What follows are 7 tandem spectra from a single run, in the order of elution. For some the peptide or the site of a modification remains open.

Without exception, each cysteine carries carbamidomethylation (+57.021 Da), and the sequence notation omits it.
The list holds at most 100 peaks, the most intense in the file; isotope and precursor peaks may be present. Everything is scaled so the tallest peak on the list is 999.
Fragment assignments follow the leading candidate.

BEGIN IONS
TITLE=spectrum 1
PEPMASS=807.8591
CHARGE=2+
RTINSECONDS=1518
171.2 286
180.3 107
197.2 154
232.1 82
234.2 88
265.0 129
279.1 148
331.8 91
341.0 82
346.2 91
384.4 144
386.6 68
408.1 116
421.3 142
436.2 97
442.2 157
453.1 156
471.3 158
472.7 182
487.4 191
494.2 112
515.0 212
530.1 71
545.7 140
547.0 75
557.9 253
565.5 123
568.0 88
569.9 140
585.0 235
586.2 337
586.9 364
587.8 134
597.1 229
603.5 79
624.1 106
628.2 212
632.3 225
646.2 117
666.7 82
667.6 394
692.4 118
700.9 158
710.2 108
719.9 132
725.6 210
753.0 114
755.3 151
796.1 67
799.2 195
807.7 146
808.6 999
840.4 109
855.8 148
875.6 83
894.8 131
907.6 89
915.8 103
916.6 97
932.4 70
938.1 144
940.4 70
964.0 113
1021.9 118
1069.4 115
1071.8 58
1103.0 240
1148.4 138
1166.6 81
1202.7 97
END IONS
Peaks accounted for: no assignments
Top hit: no peptide assigned

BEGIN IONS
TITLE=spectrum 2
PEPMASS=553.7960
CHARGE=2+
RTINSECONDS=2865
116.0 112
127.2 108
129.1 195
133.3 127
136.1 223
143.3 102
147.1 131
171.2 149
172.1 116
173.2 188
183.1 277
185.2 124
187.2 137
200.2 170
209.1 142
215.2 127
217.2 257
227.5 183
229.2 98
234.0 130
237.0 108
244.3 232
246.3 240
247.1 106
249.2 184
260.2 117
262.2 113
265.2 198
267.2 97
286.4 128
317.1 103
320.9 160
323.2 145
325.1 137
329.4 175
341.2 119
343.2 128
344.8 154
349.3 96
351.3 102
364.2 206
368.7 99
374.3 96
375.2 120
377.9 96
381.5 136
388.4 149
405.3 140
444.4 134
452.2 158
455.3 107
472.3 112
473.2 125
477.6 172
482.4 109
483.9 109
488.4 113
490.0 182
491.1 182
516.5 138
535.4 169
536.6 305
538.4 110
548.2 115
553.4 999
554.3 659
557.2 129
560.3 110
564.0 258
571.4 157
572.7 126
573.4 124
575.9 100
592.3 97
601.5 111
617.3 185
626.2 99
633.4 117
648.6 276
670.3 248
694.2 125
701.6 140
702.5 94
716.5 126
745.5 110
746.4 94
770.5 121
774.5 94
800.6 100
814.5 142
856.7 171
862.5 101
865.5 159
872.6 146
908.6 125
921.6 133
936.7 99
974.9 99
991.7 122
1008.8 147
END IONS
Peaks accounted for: no assignments
Top hit: no peptide assigned

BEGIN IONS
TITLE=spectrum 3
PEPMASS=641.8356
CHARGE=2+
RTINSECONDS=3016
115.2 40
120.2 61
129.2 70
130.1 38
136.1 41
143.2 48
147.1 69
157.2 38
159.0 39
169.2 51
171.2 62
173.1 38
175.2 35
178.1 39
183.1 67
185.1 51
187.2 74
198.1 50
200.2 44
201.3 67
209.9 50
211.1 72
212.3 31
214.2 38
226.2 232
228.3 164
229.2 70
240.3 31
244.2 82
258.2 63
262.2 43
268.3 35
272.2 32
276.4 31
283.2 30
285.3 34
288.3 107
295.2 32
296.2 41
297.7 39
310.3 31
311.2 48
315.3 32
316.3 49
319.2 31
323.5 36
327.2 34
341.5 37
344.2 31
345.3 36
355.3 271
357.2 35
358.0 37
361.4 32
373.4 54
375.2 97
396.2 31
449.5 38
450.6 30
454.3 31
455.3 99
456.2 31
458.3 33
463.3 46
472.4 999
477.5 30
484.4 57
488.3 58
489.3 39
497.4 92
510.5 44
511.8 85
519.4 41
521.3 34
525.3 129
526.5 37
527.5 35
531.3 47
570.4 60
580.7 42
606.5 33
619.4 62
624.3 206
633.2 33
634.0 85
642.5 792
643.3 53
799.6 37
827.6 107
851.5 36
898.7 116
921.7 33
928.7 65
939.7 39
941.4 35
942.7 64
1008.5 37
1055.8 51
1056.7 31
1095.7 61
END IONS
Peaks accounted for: no assignments
Top hit: not identified

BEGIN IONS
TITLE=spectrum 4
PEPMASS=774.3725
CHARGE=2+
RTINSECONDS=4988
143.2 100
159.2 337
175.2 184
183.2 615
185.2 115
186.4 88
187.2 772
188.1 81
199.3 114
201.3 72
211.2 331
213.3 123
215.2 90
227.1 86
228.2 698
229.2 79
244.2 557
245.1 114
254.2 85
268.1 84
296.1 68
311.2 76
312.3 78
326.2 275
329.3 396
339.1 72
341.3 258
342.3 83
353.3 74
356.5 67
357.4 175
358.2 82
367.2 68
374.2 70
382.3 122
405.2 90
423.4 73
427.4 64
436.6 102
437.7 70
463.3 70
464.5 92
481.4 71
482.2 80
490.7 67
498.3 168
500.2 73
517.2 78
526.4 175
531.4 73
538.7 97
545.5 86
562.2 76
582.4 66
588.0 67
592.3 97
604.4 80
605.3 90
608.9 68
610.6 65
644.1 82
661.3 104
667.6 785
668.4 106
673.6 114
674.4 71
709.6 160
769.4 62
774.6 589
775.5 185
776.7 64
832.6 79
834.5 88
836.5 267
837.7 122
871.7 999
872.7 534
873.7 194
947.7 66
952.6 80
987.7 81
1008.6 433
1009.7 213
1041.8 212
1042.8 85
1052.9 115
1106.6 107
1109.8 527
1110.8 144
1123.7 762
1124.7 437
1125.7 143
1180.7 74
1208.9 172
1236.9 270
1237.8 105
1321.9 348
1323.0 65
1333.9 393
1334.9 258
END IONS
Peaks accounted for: no assignments
Top hit: none found

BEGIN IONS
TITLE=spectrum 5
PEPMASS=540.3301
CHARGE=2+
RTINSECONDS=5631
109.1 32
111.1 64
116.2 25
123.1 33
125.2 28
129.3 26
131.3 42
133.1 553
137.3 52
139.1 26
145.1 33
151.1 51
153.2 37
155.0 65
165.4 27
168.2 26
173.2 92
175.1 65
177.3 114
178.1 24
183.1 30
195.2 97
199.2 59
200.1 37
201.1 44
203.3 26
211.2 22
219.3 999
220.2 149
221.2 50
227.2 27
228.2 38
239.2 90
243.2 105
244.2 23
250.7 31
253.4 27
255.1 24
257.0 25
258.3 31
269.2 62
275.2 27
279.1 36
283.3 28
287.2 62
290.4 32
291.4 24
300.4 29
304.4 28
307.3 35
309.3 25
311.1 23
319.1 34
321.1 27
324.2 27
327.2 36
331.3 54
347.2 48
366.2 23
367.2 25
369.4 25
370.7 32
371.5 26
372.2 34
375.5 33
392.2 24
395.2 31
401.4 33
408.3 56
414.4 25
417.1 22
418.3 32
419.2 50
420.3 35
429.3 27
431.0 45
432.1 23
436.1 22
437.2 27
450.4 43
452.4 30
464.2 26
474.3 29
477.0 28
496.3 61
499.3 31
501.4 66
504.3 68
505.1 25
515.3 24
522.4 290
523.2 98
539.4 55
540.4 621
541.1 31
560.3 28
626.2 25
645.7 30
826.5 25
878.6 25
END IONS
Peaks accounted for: no assignments
Top hit: unassigned

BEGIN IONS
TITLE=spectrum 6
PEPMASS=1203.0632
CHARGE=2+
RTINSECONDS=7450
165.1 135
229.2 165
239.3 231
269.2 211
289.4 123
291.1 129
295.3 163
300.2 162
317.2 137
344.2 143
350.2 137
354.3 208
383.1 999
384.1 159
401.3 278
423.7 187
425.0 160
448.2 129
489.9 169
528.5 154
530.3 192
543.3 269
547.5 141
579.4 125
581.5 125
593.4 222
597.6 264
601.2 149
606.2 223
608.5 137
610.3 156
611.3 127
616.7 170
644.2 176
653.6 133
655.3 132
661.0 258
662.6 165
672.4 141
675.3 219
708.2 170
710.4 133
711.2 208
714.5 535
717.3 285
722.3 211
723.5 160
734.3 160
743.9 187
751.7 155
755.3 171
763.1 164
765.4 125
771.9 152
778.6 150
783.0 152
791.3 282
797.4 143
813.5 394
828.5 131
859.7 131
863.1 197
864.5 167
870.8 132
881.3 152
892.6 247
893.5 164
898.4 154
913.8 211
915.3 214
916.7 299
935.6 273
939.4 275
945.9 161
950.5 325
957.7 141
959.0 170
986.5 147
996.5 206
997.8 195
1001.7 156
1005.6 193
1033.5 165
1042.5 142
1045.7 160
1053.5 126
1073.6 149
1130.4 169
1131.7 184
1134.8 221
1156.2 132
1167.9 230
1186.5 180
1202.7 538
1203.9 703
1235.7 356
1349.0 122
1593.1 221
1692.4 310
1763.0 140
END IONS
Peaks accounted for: no assignments
Top hit: not identified

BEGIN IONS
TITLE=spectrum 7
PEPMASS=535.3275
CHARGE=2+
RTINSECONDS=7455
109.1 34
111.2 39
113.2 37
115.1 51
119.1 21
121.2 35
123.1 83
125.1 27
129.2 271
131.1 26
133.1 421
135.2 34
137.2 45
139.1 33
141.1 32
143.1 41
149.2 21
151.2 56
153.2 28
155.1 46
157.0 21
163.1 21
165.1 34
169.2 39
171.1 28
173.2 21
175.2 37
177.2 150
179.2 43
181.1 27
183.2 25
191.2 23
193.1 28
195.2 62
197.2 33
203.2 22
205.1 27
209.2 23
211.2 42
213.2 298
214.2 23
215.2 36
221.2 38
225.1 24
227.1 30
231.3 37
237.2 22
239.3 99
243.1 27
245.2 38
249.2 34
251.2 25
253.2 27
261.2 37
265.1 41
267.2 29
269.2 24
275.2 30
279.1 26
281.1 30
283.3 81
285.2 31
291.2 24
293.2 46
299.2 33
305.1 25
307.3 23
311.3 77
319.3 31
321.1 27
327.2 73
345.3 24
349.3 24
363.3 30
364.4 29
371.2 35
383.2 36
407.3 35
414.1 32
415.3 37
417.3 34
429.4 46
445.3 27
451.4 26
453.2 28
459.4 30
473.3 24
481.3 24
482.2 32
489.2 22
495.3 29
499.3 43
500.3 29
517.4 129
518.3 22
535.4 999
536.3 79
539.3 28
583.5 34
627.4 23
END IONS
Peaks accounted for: no assignments
Top hit: none found

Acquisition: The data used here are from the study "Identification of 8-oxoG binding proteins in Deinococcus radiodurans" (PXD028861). The sample material stems from Deinococcus radiodurans R1 = ATCC 13939 = DSM 20539. Recorded for this sample: strain: R1 (ATCC 13939); material: whole-cell lysate; genotype: wild type; treatment: 8-oxoG-modified RNA bait; medium: TGY; time: harvested at OD600 0.8; extract: RNA affinity pull-down eluate. Cleavage enzyme: trypsin. The technique used to fragment the peptides was HCD. Low-resolution MS/MS; allow 0.5 m/z on fragment masses.